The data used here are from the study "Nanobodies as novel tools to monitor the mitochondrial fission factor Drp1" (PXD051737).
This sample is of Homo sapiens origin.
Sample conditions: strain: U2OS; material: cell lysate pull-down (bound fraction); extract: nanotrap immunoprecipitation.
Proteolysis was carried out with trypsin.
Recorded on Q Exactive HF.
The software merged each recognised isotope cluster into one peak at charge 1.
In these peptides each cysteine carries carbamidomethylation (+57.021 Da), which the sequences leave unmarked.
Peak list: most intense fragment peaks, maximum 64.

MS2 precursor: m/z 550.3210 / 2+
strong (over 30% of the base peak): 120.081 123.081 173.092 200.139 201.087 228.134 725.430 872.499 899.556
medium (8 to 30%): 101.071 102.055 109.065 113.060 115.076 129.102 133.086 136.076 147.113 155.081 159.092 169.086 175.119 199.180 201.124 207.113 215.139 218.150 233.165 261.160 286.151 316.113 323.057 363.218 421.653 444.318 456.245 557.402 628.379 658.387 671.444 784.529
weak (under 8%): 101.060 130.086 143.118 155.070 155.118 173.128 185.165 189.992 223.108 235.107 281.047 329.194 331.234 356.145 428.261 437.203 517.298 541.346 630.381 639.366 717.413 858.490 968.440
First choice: AEDLNLLIAK 0.99
Molecular formula: C49H86N12O16
Theoretical neutral mass: 1098.6285 Da
Precursor error: -0.9 ppm
Matched intensity: 38%
Source protein: DNA damage-binding protein 1 (DDB1, Q16531)
Location: 26-35
Organism: Homo sapiens
Precursor neutral mass: 1098.627 Da
Specificity: one end was not made by the enzyme
Ions assigned: 102.06 is Imm-E; 129.10 is y1-H2O; 130.09 is y1-NH3; 147.11 is y1; 173.09 is a2; 200.14 is y2-H2O; 201.09 is b2; 201.12 is y2-NH3; 218.15 is y2; 316.11 is b3; 331.23 is y3; 444.32 is y4; 456.25 is int DLNL; 557.40 is y5; 671.44 is y6; 784.53 is y7; 899.56 is y8